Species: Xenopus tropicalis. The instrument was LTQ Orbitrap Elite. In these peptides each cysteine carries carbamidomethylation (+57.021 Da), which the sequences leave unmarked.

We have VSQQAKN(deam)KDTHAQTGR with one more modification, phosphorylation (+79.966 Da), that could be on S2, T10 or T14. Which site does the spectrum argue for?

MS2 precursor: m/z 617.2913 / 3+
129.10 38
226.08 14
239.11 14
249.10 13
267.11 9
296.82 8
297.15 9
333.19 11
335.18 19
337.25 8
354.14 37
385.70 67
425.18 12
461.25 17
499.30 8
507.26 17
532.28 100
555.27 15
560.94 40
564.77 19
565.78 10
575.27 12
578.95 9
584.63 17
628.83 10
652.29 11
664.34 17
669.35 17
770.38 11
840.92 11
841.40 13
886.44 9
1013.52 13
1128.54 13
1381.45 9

The residue carrying it is S2: VS(ph)QQAKN(deam)KDTHAQTGR. Localization to S2 is in line with y7^2+ at 385.70, y9^2+ at 507.26 and y10^2+ at 564.77; localization to T10 is not. Ion(s) y6^2+ at 335.18, y7^2+ at 385.70 and y5 at 532.28: match for S2, no match for T14.

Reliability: 0.99
Ion assignments:
239.11 → int TH
297.15 → b3-98
333.19 → y3
335.18 → y6^2+
354.14 → int DTH
385.70 → y7^2+
425.18 → int DTHA
461.25 → y4
507.26 → y9^2+
532.28 → y5
564.77 → y10^2+
584.63 → prec-98^3+
628.83 → y11^2+
664.34 → y12^2+
669.35 → y6
770.38 → y7
1013.52 → y9
1128.54 → y10